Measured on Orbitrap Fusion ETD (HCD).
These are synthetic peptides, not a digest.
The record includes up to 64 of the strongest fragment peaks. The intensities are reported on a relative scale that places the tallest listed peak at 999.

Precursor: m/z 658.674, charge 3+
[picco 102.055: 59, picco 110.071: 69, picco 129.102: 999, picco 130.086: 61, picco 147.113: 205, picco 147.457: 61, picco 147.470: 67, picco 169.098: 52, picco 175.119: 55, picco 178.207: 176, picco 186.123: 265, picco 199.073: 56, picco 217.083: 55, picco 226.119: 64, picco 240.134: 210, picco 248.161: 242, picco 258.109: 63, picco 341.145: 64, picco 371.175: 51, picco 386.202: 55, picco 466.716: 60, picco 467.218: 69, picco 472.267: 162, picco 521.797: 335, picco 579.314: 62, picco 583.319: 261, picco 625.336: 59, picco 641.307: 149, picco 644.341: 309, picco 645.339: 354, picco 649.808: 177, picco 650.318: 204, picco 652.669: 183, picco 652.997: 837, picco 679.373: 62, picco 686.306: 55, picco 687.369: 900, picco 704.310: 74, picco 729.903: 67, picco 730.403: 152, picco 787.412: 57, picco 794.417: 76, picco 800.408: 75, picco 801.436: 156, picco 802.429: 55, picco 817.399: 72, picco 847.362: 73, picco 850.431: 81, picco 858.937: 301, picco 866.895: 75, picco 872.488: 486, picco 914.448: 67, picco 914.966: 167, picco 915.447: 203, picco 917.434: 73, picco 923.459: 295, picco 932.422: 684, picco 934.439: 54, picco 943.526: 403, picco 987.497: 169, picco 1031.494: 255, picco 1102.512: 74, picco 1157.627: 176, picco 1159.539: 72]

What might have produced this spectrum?
KEEETSIDVAGKPNEVTK [99%]

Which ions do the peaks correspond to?
102.055 is immonium E, 129.102 is y1-H2O, 130.086 is y1-NH3, 147.113 is y1, 186.123 is int GK, 240.134 is b2-H2O, 248.161 is y2, 341.145 is int PNE, 466.716 is b8++, 467.218 is b8++ isotope, 472.267 is y9++, 521.797 is y10++, 579.314 is y11++, 652.669 is precursor-H2O+++, 652.997 is precursor-NH3+++, 679.373 is y13++, 686.306 is b6-H2O, 687.369 is y6, 704.310 is b6, 729.903 is y14++, 794.417 is y15++, 817.399 is b7, 850.431 is y16-NH3++, 858.937 is y16++, 872.488 is y8, 914.448 is b17++, 923.459 is y17++, 932.422 is b8, 943.526 is y9, 987.497 is precursor++, 1031.494 is b9, 1157.627 is y11, 1159.539 is b11